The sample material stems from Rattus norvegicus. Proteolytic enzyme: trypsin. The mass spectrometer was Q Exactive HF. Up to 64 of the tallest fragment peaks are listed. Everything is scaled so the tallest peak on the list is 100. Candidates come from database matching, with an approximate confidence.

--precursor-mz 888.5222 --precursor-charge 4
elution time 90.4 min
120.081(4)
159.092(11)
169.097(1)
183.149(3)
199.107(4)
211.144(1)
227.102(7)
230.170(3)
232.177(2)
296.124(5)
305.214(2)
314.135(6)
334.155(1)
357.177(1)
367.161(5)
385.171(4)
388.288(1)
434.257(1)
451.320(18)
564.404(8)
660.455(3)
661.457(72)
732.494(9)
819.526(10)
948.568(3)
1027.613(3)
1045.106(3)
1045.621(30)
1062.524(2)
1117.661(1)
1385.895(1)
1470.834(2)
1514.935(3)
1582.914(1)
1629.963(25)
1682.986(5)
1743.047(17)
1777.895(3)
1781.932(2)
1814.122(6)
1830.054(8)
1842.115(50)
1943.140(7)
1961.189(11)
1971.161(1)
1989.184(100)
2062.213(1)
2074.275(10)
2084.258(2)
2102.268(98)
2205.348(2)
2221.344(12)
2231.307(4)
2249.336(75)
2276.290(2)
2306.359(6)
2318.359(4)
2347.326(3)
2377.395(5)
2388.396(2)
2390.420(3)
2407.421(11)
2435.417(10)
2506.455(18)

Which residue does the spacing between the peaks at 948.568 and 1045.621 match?
A gap of 97.053 fits proline (P), residue mass 97.053.

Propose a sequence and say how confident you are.
(+304.21)-ESK(+304.21)K(+304.21)EDLVFIFWAPESAPLK(+304.21)
Assignment confidence: almost certain
Also possible: none close

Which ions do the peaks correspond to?
m/z 120.081: immonium F
m/z 159.092: immonium W
m/z 169.097: int AP
m/z 183.149: int PL-CO
m/z 199.107: int PE-CO
m/z 211.144: int PL
m/z 227.102: int PE
m/z 296.124: int PES-H2O
m/z 305.214: cleaved tag
m/z 314.135: int PES
m/z 334.155: int FW
m/z 385.171: int APES
m/z 434.257: b1
m/z 451.320: y1
m/z 564.404: y2
m/z 661.457: y3
m/z 732.494: y4
m/z 819.526: y5
m/z 948.568: y6
m/z 1027.613: y7-H2O
m/z 1045.621: y7
m/z 1385.895: b4
m/z 1514.935: b5
m/z 1629.963: b6
m/z 1743.047: b7
m/z 1814.122: a8
m/z 1842.115: b8
m/z 1961.189: a9
m/z 1971.161: b9-H2O
m/z 1989.184: b9
m/z 2074.275: a10
m/z 2084.258: b10-H2O
m/z 2102.268: b10
m/z 2221.344: a11
m/z 2231.307: b11-H2O
m/z 2249.336: b11
m/z 2407.421: a12
m/z 2435.417: b12
m/z 2506.455: b13

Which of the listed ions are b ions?
b1, b4, b5, b6, b7, b8, b9, b10, b11, b12 and b13.

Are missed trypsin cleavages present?
Yes: after K3 and K4 (2 in all).